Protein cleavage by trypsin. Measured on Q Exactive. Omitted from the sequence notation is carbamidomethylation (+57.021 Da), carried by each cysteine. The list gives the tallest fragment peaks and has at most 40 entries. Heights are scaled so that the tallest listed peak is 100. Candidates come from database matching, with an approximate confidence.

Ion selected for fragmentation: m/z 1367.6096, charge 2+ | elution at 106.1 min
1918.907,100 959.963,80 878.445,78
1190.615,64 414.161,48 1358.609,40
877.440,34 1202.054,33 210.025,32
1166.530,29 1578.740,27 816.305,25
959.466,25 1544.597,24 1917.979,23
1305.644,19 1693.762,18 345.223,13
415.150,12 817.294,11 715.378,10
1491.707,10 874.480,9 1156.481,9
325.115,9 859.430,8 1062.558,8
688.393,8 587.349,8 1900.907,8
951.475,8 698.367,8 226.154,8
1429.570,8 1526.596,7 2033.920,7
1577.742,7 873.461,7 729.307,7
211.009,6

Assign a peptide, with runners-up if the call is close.
ESDAPNSDPKDSGEN[Deamidated]GATSWTLEGLR (confident, 99%)

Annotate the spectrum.
345.223 = y3 | 587.349 = y5 | 688.393 = y6 | 874.480 = y7 | 1062.558 = y9 | 1190.615 = y11 | 1305.644 = y12 | 1491.707 = y14 | 1578.740 = y15 | 1693.762 = y16 | 1918.907 = y18 | 959.963 = y18++ | 2033.920 = y19 | 1166.530 = y22++ | 1202.054 = y23++ | 816.305 = b8 | 1156.481 = b11 | 1429.570 = b14 | 1544.597 = b15 | 1900.907 = y18-H2O | 1526.596 = b15-H2O | 1358.609 = parent-H2O++ | 226.154 = int(PK) | 414.161 = int(PNSD)

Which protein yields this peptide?
RNA polymerase II transcriptional coactivator (Ssb-c31a, Q9VLR5), residues 30 to 55.

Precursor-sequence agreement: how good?
Theoretical m/z = 1367.6074, thus error = +1.6 ppm.